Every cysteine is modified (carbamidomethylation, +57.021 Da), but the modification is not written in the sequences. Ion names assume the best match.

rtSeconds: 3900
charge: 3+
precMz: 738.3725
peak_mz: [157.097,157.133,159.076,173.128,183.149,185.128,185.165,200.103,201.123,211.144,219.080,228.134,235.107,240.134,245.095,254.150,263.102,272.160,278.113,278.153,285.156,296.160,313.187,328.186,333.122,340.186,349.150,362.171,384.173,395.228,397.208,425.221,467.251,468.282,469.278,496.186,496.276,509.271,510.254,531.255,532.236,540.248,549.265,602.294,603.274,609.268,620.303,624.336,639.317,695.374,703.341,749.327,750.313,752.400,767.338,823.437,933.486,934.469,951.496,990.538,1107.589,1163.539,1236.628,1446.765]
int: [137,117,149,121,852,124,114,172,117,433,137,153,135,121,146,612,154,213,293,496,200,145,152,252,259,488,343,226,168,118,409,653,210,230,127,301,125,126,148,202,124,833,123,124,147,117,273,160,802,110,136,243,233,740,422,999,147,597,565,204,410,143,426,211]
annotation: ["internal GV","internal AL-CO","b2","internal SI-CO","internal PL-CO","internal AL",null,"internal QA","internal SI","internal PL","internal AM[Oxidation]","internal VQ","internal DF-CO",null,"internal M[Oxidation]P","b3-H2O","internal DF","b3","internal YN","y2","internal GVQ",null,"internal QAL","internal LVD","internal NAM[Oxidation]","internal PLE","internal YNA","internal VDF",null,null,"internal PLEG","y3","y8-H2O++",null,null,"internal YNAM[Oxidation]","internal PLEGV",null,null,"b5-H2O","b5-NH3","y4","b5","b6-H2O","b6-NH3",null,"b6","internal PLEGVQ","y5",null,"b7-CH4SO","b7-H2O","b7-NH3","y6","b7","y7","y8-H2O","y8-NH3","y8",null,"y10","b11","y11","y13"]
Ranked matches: {"ASIYNAM[Oxidation]PLEGVQALVDFMK": "99%"}
Formula: C99H157N23O30S2; Precursor mass error: +2.2 ppm; Intensity explained: 90%; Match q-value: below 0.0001; Protein's organism: Aliivibrio salmonicida

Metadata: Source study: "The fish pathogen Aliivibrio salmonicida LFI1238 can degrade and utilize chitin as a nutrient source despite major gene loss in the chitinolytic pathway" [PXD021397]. The sample is from Aliivibrio salmonicida LFI1238. Conditions of this sample: strain: LFI1238; medium: minimal medium with 1% beta-chitin as sole carbon source; time: mid-exponential phase. The peptides come from proteins digested with trypsin. Precursors were fragmented using HCD; instrument: Q Exactive.